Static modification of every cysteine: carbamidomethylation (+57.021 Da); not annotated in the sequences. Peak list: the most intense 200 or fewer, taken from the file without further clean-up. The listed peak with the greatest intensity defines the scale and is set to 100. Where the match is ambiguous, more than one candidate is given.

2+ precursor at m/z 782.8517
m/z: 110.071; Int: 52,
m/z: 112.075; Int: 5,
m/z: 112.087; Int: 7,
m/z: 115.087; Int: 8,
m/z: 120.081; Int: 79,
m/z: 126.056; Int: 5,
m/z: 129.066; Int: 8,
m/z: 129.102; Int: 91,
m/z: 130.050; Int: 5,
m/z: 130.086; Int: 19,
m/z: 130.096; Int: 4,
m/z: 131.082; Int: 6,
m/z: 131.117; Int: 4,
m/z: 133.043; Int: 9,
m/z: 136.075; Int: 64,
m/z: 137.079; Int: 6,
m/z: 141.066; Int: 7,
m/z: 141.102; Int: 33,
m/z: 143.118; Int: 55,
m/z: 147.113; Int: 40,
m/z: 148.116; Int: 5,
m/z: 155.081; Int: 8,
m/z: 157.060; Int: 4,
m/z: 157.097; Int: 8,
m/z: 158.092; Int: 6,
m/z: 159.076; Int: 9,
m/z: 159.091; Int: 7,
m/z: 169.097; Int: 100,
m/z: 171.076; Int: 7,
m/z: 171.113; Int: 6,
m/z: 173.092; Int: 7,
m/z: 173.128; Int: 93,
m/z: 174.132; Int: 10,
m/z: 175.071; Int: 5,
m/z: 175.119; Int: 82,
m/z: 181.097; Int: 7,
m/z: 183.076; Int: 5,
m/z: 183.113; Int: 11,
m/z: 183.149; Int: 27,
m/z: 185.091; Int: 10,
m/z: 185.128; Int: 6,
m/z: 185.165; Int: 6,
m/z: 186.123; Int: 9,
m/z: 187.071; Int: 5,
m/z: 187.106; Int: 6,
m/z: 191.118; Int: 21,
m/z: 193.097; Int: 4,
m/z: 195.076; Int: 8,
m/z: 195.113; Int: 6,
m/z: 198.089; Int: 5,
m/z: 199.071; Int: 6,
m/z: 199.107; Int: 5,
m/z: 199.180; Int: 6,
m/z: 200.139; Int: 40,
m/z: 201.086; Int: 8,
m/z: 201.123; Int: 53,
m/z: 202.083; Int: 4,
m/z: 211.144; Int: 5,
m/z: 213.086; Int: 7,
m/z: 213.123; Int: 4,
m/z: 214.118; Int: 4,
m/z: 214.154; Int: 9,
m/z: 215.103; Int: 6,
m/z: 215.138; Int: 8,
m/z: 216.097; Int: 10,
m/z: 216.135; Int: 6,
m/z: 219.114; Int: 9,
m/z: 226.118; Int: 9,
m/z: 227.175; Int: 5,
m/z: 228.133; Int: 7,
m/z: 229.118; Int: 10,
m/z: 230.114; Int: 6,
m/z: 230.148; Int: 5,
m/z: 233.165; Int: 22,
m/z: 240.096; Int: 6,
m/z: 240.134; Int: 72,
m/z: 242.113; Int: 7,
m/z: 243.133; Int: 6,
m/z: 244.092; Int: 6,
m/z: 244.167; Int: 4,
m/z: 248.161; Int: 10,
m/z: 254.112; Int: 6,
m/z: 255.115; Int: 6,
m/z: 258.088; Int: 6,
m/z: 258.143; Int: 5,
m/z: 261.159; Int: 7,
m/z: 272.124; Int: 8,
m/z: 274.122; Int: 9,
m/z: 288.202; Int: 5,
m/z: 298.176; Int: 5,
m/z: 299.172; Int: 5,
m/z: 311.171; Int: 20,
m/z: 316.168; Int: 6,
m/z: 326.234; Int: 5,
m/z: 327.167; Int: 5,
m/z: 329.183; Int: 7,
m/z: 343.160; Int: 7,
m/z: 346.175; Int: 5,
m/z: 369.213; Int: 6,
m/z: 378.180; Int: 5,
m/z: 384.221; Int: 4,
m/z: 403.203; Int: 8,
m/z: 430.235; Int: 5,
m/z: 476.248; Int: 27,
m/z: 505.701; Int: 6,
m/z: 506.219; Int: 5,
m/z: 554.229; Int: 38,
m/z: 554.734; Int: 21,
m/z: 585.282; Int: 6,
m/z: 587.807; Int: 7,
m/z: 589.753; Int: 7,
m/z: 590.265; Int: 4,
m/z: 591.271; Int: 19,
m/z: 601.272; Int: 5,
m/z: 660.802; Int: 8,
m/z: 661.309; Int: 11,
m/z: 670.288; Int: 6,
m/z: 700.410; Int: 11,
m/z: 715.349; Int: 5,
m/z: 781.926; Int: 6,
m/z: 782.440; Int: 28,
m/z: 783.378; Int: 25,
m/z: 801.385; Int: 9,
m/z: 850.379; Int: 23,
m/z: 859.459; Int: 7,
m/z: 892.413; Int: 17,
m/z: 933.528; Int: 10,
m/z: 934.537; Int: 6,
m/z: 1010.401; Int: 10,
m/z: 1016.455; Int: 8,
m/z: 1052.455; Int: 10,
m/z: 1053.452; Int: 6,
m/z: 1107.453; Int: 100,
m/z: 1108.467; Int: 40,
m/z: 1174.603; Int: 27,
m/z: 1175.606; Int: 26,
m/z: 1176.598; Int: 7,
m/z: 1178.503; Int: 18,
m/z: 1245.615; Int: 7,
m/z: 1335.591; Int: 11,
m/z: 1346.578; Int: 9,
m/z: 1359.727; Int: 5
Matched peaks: 1107.453 -> y9, 175.119 -> y1, 120.081 -> imm(F), 240.134 -> int(PAA), 554.229 -> y9++, 476.248 -> y4, 850.379 -> y7, 191.118 -> a2, 554.734 -> y9++ isotope, 591.271 -> y5, 1178.503 -> y10, 1010.401 -> y8, 133.043 -> imm(C(cam)), 219.114 -> b2, 1346.578 -> y12, 112.087 -> imm(R-NH3), 589.753 -> y10++, 158.092 -> y1-NH3, 505.701 -> y8++, 316.168 -> b3
Likeliest peptide: AFPAAPCCVDVSDR (very high, 99%)
Formula: C65H101N19O22S2 | Theoretical neutral mass: 1563.6810 Da | Precursor mass error: +5.0 ppm | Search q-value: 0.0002 | Source protein: Germinal-center associated nuclear protein (MCM3AP, O60318) | Protein positions: 1262-1275 | Observed mass: 1563.689 Da | Residues the ladder does not order: A1-F2, C8-V9, V11-D13

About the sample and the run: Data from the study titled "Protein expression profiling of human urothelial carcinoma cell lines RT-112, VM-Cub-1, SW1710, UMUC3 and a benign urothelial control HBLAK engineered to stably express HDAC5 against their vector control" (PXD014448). Organism(s): Homo sapiens. Recorded for this sample: strain: HBLAK; material: cultured cells; genotype: empty vector control; health: benign urothelial; medium: CnT-Prime epithelial culture medium. Enzyme used for proteolysis: trypsin. Fragmentation was carried out by HCD, with Q Exactive as the instrument.